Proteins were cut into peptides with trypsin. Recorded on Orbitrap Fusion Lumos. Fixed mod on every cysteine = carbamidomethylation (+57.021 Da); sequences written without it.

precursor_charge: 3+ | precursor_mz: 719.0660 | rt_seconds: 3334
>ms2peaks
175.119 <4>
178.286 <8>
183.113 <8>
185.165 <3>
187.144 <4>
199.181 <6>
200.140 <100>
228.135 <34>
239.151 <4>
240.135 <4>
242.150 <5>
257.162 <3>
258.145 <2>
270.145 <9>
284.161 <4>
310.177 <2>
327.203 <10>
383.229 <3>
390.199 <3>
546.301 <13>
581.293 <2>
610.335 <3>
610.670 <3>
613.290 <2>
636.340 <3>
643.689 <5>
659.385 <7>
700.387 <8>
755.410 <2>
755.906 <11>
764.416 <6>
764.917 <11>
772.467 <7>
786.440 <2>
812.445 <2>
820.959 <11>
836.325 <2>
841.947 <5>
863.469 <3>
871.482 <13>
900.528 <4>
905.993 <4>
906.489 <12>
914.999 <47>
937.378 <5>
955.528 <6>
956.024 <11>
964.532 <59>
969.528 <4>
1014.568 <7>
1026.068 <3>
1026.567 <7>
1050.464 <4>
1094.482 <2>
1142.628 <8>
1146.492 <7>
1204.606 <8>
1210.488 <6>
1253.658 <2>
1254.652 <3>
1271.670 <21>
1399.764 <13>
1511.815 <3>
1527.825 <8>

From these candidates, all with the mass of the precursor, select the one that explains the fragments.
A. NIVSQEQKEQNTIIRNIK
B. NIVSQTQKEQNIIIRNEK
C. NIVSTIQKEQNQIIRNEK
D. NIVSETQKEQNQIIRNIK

Option C, NIVSTIQKEQNQIIRNEK. Matched fragment ions of the b and y series: 5 for A, 9 for B, 19 for C and 5 for D.

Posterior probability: 99%
Peak labels:
y3 390.199
y4 546.301
y5 659.385
y6 772.467
y7 900.528
y8 1014.568
y9 1142.628
y10 1271.670
y10(2+) 636.340
y11 1399.764
y11(2+) 700.387
y12 1527.825
y12(2+) 764.416
y13(2+) 820.959
y14(2+) 871.482
y15(2+) 914.999
y15(3+) 610.335
y16(2+) 964.532
b2 228.135
b3 327.203
y2-18 258.145
y10-18 1253.658
y10-17 1254.652
y12-18(2+) 755.410
y12-17(2+) 755.906
y13-17(2+) 812.445
y15-18(2+) 905.993
y15-17(2+) 906.489
y16-18(2+) 955.528
y16-17(2+) 956.024
b3-17 310.177
a2 200.140
int IQ 242.150
int QK 257.162
y15(3+) iso1 610.670
y12(2+) iso1 764.917